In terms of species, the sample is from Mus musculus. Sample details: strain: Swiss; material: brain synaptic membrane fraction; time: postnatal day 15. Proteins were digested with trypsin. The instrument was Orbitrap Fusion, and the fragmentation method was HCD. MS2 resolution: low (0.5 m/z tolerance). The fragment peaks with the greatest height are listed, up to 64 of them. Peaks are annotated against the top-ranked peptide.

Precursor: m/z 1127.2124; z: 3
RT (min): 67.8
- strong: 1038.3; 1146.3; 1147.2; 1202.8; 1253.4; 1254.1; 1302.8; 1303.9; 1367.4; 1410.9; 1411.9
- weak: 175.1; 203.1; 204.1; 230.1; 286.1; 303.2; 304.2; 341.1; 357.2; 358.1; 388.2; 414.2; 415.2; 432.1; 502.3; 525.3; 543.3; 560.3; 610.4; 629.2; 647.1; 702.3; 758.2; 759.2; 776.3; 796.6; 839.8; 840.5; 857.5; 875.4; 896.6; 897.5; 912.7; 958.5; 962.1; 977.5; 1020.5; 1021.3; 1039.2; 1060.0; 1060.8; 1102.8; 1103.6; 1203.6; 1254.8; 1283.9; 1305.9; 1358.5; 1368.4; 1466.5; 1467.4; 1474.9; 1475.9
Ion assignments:
388.2: y3 +GRR
357.2: y6++ +PVE
839.8: y15++
1038.3: y19++
1102.8: y20++ +E
1146.3: y21++ +S
1202.8: y22++ +L
1253.4: y23++ +T
1302.8: y24++ +V
1367.4: y25++ +E
1410.9: y26++ +S
1474.9: y27++ +Q
1060.0: y29+++ +TQ
203.1: b2 +SD
304.2: b3 +T
432.1: b4 +Q
560.3: b5 +Q
647.1: b6 +S
776.3: b7 +E
875.4: b8 +V
286.1: b3-H2O
414.2: b4-H2O
543.3: b5-NH3
629.2: b6-H2O
758.2: b7-H2O
759.2: b7-NH3
857.5: b8-H2O
958.5: b9-H2O
Plausible peptides:
  SDTQQSEVTLSEPSVLSSTSQFQAEPVEGRR [99%]
Mods: none | Molecular formula: C140H227N41O56 | Calculated mass: 3378.6175 Da | Error: -0.6 ppm | Intensity explained: 62% | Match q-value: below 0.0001